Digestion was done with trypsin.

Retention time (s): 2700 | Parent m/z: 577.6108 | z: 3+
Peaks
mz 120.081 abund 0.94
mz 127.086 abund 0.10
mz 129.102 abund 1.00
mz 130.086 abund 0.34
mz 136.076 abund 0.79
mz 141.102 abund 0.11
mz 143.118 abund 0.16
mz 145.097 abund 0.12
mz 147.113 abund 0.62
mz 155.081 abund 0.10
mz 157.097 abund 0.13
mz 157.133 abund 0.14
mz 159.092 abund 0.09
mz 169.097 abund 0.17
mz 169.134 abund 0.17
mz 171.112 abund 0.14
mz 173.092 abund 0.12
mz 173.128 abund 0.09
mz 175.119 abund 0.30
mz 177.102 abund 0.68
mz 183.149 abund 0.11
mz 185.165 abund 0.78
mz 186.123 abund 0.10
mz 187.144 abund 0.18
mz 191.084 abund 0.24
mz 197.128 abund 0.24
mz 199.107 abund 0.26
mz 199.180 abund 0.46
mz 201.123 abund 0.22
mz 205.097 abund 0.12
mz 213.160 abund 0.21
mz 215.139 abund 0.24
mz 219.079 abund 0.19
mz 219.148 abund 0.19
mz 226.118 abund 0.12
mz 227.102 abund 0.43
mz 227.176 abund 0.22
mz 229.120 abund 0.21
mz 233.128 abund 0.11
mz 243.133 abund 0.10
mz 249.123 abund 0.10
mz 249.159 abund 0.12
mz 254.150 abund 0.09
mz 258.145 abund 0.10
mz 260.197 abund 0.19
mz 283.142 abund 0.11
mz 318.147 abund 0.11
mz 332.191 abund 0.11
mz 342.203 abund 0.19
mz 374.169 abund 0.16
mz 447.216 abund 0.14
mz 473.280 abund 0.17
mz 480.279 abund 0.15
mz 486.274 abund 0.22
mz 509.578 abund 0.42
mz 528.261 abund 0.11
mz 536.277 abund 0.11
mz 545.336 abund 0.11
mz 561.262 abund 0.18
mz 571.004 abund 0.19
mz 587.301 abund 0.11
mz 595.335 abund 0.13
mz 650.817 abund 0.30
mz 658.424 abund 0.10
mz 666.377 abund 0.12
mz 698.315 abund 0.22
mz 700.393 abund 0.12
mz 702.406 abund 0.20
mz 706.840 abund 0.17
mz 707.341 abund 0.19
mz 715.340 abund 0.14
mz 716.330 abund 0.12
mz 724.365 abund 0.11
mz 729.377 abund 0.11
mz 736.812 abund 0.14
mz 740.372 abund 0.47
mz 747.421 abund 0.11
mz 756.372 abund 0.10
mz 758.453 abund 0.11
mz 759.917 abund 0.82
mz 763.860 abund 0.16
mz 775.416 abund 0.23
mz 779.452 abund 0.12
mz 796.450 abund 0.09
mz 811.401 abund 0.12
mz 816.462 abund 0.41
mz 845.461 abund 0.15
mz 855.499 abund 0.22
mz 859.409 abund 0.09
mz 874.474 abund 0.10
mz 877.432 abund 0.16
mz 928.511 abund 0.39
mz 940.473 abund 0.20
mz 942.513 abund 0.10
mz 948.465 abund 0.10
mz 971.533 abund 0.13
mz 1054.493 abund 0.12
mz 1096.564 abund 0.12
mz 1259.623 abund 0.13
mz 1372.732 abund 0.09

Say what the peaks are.
ion	m/z
y1 +K	147.113
y3 +GQ	332.191
y4 +N(+0.98)	447.216
y5 +N	561.262
y6 +H	698.315
y7 +L	811.401
y9 +NE	1054.493
y11++ +FV	650.817
y12++ +E	715.340
y13++ +P	763.860
y13+++	509.578
b2 +GF	205.097
y1-H2O	129.102
y1-NH3	130.086
y2-NH3	258.145
a2	177.102
FPE internal	374.169
Imm-F	120.081

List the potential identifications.
GFPEFVNELHNN(+0.98)GQK
Assignment confidence: 95%